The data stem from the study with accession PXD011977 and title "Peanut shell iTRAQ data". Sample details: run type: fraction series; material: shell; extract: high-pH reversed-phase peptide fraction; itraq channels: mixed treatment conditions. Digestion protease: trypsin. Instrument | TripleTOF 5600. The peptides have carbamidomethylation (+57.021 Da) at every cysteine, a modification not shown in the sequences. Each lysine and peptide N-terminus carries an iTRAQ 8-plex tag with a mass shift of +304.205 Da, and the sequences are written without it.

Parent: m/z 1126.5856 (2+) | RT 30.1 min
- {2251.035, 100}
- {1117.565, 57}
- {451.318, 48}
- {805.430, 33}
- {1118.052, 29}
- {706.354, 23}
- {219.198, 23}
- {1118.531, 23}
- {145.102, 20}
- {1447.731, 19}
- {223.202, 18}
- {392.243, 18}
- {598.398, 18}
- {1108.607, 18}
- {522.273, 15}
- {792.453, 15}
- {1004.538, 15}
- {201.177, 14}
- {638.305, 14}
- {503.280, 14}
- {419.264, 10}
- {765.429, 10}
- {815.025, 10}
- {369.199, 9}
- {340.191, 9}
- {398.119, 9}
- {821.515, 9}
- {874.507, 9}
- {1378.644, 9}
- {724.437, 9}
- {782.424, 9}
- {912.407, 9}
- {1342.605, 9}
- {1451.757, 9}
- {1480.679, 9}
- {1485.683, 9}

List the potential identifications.
SENAVQANMEFEFK
Reliability: 0.99

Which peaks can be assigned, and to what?
parent-H2O++ 1117.565; y1 451.318; b5 805.430; parent-NH3++ 1118.052; b4 706.354; y9 1447.731; b1 392.243; y2 598.398; b7 1004.538; b2-H2O 503.280; y4 874.507; b10 1378.644

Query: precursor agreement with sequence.
The theoretical value, m/z 1126.5775, yields a relative error of +7.2 ppm.

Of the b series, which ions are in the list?
b1, b4, b5, b7 and b10.